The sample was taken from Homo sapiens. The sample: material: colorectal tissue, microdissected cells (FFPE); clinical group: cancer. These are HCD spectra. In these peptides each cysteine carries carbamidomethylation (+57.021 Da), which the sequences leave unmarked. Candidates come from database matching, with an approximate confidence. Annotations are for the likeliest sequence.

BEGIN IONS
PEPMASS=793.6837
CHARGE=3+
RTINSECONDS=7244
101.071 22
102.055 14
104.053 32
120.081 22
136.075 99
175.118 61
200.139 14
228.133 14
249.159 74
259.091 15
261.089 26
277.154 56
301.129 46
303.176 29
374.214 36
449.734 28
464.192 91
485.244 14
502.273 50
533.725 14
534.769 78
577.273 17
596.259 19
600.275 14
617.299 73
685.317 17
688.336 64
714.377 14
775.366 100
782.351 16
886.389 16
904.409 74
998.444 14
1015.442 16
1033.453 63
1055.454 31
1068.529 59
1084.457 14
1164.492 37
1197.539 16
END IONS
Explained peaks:
y(1) +R 175.118
y(2) +Q 303.176
y(3) +A 374.214
y(4) +Q 502.273
y(5) +D 617.299
y(6) +A 688.336
y(7) +S 775.366
y(8) +E 904.409
y(9) +E 1033.453
y(10) +M 1164.492
b(2) +YL 277.154
b(6) 685.317
b(9) +DQS 1015.442
y(4)-17 485.244
y(5)-17 600.275
b(10)-18 1084.457
b(11)-18 1197.539
a(2) 249.159
int(EE) 259.091
int(ME) 261.089
Q immonium 101.071
E immonium 102.055
M immonium 104.053
Y immonium 136.075
Match: YLYSSADQSSLMEESADQAQR 99%
Calculated mass: 2378.0332 Da
Precursor mass error: -1.7 ppm
Matched intensity: 67%
Measured neutral mass: 2378.029 Da
Residues whose order the peaks leave open: Y1-L2, Y3-A6, D7-S9, S10-L11